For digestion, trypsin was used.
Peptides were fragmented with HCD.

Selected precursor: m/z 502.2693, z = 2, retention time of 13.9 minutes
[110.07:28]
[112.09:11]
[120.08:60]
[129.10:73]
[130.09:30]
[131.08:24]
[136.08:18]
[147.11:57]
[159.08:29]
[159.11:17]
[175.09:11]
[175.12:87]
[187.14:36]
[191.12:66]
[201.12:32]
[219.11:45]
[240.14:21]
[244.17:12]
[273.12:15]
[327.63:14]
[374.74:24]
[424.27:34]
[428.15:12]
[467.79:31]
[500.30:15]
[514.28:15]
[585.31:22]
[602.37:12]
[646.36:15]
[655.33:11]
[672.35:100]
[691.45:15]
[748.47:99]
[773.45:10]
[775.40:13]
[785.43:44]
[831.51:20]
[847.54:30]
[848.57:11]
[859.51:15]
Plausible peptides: {"AFISATHTR": 0.99}
Mods: none | Molecular formula: C44H70N14O13 | Monoisotopic mass: 1002.5247 Da | Error: -0.6 ppm | Intensity explained: 40% | Order not shown by the fragments: A1-F2, T6-T8
What each peak is:
110.07 → H immonium
112.09 → R-NH3 immonium
120.08 → F immonium
175.12 → y1
191.12 → a2
219.11 → b2
514.28 → y4
585.31 → y5
655.33 → y6-NH3
672.35 → y6
785.43 → y7